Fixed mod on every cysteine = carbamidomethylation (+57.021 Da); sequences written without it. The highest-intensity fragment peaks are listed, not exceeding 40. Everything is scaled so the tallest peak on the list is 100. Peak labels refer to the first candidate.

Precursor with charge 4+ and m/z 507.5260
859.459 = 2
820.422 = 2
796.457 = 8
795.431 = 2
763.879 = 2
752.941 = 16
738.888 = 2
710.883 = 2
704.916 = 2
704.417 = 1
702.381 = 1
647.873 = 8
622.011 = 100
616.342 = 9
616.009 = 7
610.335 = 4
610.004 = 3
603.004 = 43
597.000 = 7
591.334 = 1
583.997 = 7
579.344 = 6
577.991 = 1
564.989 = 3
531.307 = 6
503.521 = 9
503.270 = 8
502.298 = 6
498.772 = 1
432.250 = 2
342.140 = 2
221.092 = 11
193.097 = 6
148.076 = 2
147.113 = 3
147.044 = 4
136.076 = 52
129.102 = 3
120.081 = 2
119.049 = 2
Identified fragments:
- 147.113: y1
- 579.344: y10 2+
- 647.873: y11 2+
- 432.250: y11 3+
- 704.417: y12 2+
- 752.941: y13 2+
- 502.298: y13 3+
- 796.457: y14 2+
- 531.307: y14 3+
- 564.989: y15 3+
- 583.997: y16 3+
- 603.004: y17 3+
- 622.011: y18 3+
- 221.092: b2
- 763.879: b15 2+
- 820.422: b16 2+
- 129.102: y1-H2O
- 193.097: a2
- 503.270: precursor-NH3 4+
- 136.076: Imm-Y
- 503.521: precursor-NH3 4+ M+1
- 704.916: y12 2+ M+1
Best candidate: YGGGTSPLHWRGSVAILQK [high]
Elemental formula: C92H143N27O25
Calculated mass: 2026.0748 Da
Precursor error: +0.0 ppm
Neutral mass: 2026.075 Da

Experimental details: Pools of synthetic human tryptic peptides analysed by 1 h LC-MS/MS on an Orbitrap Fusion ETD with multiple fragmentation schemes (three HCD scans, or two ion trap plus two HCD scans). Experimental condition: run type: standard. The fragments were produced by HCD. Source: synthetic peptides.